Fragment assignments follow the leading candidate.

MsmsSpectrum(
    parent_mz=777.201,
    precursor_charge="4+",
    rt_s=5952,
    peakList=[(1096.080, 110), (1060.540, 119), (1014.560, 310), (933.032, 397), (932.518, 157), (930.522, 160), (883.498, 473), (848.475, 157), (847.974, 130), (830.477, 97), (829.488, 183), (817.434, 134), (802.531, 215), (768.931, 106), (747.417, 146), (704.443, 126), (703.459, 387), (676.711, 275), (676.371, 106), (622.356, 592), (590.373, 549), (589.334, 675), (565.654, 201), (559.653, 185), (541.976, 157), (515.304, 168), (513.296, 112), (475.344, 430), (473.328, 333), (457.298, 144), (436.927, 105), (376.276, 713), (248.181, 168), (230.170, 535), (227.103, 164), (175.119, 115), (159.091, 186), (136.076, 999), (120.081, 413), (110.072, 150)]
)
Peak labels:
376.28: y1
475.34: y2
590.37: y3
703.46: y4
802.53: y5
515.30: b3
436.93: b8+++
541.98: b11+++
847.97: b12++
565.65: b12+++
883.50: b13++
589.33: b13+++
933.03: b14++
622.36: b14+++
1014.56: b15++
676.71: b15+++
110.07: imm(H)
136.08: imm(Y)
230.17: intact tag
848.48: b12++ iso1
Best match: (+229.16)-VADAHLDK(+229.16)VESAAVYYLVLDVK(+229.16), 99%
Modified residues: a TMT 6/10/11-plex tag on the N-terminus, a TMT 6/10/11-plex tag on K8 and a TMT 6/10/11-plex tag on K22 | Elemental formula: C135[13C]12H236N29[15N]3O40 | Intensity explained: 70% | Bonds covered: 12 of 21 | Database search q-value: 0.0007 | Taxon: Felis catus

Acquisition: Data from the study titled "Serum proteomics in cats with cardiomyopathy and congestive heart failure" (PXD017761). The biological material was derived from Felis catus. The sample: material: serum. Proteins were cut into peptides with trypsin. Instrument of acquisition: Q Exactive.